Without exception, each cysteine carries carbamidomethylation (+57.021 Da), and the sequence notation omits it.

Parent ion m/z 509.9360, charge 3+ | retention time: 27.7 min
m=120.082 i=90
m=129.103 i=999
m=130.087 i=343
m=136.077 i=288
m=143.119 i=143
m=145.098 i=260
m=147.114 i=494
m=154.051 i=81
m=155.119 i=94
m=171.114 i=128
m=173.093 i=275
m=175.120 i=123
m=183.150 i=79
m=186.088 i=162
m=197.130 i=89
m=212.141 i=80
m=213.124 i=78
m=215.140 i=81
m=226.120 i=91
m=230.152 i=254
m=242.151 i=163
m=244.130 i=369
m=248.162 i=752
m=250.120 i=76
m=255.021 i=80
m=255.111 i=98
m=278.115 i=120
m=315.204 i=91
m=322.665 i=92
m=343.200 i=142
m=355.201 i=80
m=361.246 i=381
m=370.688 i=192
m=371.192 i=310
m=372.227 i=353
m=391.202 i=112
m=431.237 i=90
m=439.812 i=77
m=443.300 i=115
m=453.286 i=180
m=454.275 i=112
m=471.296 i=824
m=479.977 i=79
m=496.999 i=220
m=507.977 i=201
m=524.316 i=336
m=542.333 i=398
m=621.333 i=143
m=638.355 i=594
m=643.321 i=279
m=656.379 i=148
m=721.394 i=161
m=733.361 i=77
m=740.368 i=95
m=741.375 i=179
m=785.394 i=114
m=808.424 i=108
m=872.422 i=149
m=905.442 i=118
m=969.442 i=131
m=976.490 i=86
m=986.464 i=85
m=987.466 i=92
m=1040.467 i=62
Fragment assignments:
147.114	y1
248.162	y2
361.246	y3
524.316	y4
638.355	y5
785.394	y6
872.422	y7
986.464	y8
230.152	b2
372.227	b4
471.296	b5
542.333	b6
656.379	b7
129.103	y1-H2O
130.087	y1-NH3
621.333	y5-NH3
721.394	y6-CH4SO
808.424	y7-CH4SO
969.442	y8-NH3
212.141	b2-H2O
213.124	b2-NH3
355.201	b4-NH3
453.286	b5-H2O
987.466	b10-NH3
443.300	a5
143.119	int AV-CO
145.098	int TA-CO
171.114	int AV
173.093	int TA
186.088	int AN
197.130	int LT-H2O
215.140	int LT
226.120	int TAA-H2O
242.151	int AAV
244.130	int TAA
250.120	int NY-CO
278.115	int NY
343.200	int TAAV
391.202	int NYL
136.077	Y immonium
Hits:
1. KTAAVANSM[Oxidation]NYLTK (99%)
Chemical formula: C65H110N18O22S
Calculated monoisotopic mass: 1526.7763 Da
Stretches of unproven order: K1-T2

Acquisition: Species of origin: Homo sapiens. Method used for fragmentation: HCD.